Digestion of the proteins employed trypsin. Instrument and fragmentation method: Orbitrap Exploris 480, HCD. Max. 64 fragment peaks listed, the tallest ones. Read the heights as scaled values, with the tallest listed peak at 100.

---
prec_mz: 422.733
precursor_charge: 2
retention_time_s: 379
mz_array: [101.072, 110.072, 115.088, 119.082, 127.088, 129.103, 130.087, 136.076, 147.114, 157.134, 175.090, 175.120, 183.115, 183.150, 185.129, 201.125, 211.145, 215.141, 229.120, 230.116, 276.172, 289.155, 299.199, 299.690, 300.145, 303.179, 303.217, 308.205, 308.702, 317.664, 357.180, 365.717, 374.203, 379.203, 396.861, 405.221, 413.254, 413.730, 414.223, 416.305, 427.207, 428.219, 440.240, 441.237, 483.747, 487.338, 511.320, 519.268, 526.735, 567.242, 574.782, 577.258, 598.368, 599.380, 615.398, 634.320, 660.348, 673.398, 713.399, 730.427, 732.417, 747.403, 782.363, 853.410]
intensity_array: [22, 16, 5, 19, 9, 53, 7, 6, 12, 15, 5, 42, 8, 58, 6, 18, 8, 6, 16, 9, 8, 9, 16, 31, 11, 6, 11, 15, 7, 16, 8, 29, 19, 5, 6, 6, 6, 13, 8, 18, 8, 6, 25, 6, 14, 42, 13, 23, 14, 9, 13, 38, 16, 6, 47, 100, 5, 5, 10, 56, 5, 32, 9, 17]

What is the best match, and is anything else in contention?
PIGHHQR [0.99]

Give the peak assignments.
Imm-Q	101.072
Imm-H	110.072
y1+	175.120
a2+	183.150
b2+	211.145
y4++	289.155
y2+	303.179
y5++	317.664
y6++	374.203
parent-H2O++	413.730
parent-NH3++	414.223
y3+	440.240
y5+	634.320
y6+	747.403

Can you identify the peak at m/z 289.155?
m/z 289.155: y4++, the last 4 residues (HHQR), charge 2+.

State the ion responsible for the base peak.
That peak, m/z 634.320, is y5+: the last 5 residues (GHHQR), charge 1+.

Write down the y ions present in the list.
y1, y2, y3, y4, y5 and y6.